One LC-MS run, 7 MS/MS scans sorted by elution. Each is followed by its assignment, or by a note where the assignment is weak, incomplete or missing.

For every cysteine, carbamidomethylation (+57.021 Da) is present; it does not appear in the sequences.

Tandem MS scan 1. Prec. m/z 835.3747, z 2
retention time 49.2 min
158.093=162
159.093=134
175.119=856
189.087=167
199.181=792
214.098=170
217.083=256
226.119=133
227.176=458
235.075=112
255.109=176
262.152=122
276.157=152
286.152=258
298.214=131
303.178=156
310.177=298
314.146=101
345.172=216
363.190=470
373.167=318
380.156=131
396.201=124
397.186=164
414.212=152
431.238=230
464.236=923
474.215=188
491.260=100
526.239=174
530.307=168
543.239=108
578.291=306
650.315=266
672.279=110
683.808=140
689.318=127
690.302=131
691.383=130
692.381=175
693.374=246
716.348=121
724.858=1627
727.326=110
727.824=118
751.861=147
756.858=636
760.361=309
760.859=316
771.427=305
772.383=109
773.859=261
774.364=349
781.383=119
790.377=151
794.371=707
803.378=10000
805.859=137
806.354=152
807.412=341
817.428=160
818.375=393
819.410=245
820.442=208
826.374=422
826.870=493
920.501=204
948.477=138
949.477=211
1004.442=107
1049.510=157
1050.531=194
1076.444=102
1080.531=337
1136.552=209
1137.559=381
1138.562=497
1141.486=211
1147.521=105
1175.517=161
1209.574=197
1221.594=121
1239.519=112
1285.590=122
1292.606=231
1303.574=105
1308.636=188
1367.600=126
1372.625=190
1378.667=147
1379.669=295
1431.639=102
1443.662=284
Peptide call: (ac)-DRM(ox)ECLNYVQQR
Chance of being right: 75%
Neutral mass: 1668.735 Da
Peak annotations: 803.38 (precursor-CH4SO++) | 724.86 (y11-CH4SO++) | 175.12 (y1) | 756.86 (y11++) | 826.87 (precursor-NH3++) | 826.37 (precursor-H2O++) | 807.41 (y6) | 1080.53 (y8) | 286.15 (a2) | 693.37 (y5) | 1292.61 (y10-CH4SO) | 431.24 (y3) | 920.50 (y7) | 1209.57 (y9) | 530.31 (y4) | 397.19 (b3-CH4SO) | 158.09 (y1-NH3) | 1175.52 (b9-CH4SO) | 303.18 (y2) | 414.21 (y3-NH3) | 1239.52 (b9) | 1303.57 (b10-CH4SO) | 1076.44 (b8-CH4SO) | 1431.64 (b11-CH4SO) | 314.15 (b2)

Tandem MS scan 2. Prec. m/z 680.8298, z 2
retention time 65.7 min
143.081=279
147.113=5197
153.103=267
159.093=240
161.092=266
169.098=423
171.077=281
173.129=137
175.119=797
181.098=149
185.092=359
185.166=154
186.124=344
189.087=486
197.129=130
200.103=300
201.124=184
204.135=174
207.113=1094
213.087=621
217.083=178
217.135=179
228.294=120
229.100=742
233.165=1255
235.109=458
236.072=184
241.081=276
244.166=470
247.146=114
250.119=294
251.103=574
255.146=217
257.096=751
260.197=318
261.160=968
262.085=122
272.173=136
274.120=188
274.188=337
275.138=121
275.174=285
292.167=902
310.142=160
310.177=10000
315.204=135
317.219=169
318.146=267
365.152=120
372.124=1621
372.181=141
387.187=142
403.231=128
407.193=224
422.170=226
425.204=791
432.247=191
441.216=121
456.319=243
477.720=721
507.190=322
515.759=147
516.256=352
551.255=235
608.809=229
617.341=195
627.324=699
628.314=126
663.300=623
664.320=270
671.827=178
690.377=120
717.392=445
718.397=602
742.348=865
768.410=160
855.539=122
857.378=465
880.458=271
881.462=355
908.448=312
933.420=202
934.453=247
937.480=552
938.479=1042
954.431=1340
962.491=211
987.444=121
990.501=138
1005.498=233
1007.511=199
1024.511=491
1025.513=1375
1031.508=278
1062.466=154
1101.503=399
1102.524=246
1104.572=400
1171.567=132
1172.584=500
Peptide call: STFSGYSNIEVR with an M+1 precursor
Chance of being right: 90%
Molecular formula: C59H90N16O21
Share of listed intensity explained: 15%
Neutral mass: 1359.645 Da (M+1 peak)
Order not shown by the fragments: S1-T2, S7-I9
Peak annotations: 1025.51 (y9 isotope) | 938.48 (y8 isotope) | 175.12 (y1) | 718.40 (y6 isotope) | 937.48 (y8) | 1024.51 (y9) | 189.09 (b2) | 717.39 (y6) | 881.46 (y7 isotope) | 274.19 (y2) | 171.08 (b2-H2O) | 880.46 (y7) | 318.15 (b3-H2O) | 161.09 (a2) | 1171.57 (y10) | 403.23 (y3)

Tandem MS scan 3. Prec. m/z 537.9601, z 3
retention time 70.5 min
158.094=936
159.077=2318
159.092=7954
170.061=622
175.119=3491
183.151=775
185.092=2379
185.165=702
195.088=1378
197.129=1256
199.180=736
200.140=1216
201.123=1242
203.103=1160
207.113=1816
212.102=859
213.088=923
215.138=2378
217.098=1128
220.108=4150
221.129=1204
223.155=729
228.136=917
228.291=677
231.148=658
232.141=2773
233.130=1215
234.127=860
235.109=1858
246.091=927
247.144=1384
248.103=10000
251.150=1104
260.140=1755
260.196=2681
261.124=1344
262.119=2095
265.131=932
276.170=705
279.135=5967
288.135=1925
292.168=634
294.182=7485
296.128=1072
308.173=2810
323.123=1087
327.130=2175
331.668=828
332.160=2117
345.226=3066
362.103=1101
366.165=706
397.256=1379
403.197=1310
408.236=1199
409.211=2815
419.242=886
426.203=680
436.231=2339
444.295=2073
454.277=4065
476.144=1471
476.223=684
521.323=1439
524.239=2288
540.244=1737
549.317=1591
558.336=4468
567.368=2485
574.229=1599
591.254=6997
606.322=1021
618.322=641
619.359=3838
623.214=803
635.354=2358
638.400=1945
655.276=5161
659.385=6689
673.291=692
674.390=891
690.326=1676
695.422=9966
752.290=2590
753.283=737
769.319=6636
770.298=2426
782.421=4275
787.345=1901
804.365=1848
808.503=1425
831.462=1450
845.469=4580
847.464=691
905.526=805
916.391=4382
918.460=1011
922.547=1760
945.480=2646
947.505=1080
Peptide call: no confident match
Neutral mass: 1610.858 Da

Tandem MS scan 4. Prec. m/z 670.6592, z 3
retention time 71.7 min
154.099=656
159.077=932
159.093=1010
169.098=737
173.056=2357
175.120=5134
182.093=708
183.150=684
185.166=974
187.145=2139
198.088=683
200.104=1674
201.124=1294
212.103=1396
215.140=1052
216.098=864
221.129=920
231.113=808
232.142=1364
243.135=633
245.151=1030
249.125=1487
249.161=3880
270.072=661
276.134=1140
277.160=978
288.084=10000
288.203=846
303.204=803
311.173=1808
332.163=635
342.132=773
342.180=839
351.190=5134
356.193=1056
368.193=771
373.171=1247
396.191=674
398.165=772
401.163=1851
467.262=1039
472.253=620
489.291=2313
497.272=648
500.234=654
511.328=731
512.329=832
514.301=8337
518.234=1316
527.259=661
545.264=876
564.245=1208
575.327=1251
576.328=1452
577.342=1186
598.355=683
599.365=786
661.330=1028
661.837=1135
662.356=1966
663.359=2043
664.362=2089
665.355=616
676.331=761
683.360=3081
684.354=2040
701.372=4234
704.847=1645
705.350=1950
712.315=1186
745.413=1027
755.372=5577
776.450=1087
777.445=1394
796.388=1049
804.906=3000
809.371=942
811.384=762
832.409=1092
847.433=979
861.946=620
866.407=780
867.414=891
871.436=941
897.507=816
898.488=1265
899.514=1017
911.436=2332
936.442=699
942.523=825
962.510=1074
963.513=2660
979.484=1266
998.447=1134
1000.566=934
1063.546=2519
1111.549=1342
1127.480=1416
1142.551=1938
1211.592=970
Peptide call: N(deam)GDLVTGSYSVVDPDGTRR with an M+1 precursor
Chance of being right: 90%
Molecular formula: C83H133N25O33
Share of listed intensity explained: 33%
Neutral mass: 2008.956 Da (M+1 peak)
Order not shown by the fragments: N1-G2, S8-D13, P14-D15, G16-R18
Peak annotations: 288.08 (b3) | 755.37 (y14++) | 175.12 (y1) | 351.19 (y6++) | 701.37 (y6) | 683.36 (y6-H2O) | 804.91 (y15++) | 173.06 (b2) | 489.29 (y4) | 705.35 (y13++ isotope) | 704.85 (y13++) | 796.39 (y15-NH3++) | 245.15 (y4++) | 342.18 (y6-H2O++) | 676.33 (y12++) | 270.07 (b3-H2O) | 527.26 (internal-PDGTR) | 500.23 (b5)

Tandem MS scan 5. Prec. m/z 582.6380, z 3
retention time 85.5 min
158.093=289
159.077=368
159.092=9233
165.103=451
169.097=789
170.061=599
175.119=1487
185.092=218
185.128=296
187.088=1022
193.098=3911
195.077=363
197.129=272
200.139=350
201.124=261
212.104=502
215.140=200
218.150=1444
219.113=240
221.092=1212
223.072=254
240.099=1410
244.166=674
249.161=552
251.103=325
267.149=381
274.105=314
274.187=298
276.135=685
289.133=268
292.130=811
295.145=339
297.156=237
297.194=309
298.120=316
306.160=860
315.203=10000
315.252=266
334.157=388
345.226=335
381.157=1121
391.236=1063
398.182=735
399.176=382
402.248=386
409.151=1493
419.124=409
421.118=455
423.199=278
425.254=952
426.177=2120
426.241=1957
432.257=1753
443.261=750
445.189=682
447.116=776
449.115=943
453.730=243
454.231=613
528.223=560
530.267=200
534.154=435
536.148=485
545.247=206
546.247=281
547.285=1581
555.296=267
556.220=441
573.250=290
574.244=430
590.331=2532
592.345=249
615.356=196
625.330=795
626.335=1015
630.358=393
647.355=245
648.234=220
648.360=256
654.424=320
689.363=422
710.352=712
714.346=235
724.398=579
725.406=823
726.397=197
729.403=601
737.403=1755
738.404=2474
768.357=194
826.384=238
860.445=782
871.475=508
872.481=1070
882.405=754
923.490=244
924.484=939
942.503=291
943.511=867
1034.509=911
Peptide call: QLSAEANAVMNNVINR with an M+2 precursor
Chance of being right: 30%
Neutral mass: 1744.892 Da (M+2 peak)
Peak annotations: 175.12 (y1) | 860.45 (y7) | 729.40 (y6) | 402.25 (y3) | 158.09 (y1-NH3) | 714.35 (b7) | 615.36 (y5) | 768.36 (b8-NH3)

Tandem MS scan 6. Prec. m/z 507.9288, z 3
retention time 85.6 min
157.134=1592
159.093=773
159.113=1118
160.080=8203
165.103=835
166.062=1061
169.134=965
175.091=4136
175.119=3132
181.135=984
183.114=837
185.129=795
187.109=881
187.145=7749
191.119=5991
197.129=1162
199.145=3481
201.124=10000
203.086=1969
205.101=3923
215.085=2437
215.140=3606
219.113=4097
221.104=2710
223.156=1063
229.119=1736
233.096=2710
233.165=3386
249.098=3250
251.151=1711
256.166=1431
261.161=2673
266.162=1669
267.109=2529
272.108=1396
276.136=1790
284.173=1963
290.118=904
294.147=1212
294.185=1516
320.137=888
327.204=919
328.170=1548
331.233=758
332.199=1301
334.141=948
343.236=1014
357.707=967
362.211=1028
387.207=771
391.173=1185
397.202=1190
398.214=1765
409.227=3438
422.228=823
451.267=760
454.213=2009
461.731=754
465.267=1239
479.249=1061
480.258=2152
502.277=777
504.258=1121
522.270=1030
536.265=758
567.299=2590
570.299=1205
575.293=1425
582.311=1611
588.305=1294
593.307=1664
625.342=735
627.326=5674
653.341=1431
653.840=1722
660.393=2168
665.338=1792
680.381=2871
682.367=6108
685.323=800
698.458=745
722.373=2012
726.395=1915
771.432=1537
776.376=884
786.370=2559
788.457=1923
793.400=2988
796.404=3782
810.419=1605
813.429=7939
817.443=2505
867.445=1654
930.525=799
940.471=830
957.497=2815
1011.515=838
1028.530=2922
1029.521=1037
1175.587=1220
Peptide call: MTLFAFQGNLNHK with an M+1 precursor
Chance of being right: 99%
Molecular formula: C69H105N19O18S
Share of listed intensity explained: 20%
Neutral mass: 1520.765 Da (M+1 peak)
Order not shown by the fragments: M1-T2, N9-L10, H12-K13
Peak annotations: 682.37 (y6) | 205.10 (a2) | 793.40 (y7-NH3) | 1028.53 (y9) | 957.50 (y8) | 233.10 (b2) | 215.09 (b2-H2O) | 284.17 (y2) | 665.34 (y6-NH3) | 398.21 (y3) | 266.16 (y2-H2O) | 810.42 (y7) | 328.17 (b3-H2O) | 588.31 (y10++) | 1175.59 (y10) | 397.20 (y7-NH3++) | 479.25 (y8++) | 1011.52 (y9-NH3) | 940.47 (y8-NH3) | 625.34 (y5)

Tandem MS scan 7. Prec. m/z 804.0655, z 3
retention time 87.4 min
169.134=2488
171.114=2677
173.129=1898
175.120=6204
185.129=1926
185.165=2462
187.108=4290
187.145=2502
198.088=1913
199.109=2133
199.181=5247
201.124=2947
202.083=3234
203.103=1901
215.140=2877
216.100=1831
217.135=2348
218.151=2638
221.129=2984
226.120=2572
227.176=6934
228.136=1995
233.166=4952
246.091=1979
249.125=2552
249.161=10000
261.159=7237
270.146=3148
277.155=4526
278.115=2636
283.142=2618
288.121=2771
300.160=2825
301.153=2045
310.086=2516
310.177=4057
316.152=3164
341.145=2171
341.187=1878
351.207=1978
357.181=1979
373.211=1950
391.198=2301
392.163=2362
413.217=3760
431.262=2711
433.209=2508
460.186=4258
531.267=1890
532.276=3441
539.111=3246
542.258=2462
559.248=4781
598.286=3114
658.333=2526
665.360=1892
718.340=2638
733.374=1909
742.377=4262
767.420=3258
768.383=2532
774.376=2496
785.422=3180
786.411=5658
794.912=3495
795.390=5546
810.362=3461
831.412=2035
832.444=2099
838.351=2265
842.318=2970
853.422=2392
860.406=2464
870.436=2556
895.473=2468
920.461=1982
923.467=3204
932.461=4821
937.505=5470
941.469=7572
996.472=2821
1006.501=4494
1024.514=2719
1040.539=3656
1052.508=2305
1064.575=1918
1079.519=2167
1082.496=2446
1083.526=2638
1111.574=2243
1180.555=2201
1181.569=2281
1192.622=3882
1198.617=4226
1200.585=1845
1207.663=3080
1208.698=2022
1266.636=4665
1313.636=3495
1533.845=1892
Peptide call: LYNSVLAGNYDSAVAQSLEHEK with an M+2 precursor
Chance of being right: 95%
Molecular formula: C105H162N28O37
Share of listed intensity explained: 18%
Neutral mass: 2409.175 Da (M+2 peak)
Order not shown by the fragments: L1-Y2, S4-Y10, S17-L18, H20-K22
Peak annotations: 249.16 (a2) | 941.47 (y8) | 277.16 (b2) | 742.38 (y6) | 1198.62 (y11) | 413.22 (y3) | 1040.54 (y9) | 1313.64 (y12) | 923.47 (y8-H2O) | 870.44 (y7) | 542.26 (y4) | 391.20 (b3) | 1181.57 (y11-NH3) | 1111.57 (y10)

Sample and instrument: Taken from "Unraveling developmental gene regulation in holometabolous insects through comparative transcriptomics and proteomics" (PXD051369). Origin (species): Bombyx mori. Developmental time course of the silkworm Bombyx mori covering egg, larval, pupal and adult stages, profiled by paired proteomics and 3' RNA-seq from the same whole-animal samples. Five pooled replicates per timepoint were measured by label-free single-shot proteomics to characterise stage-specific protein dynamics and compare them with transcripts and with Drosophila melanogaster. Sample conditions: material: whole animal; time: pupa, day 3 post-pupation; stage: pupa. Digestion: trypsin. Tandem mass spectra were obtained on Orbitrap Exploris 480 by means of HCD fragmentation.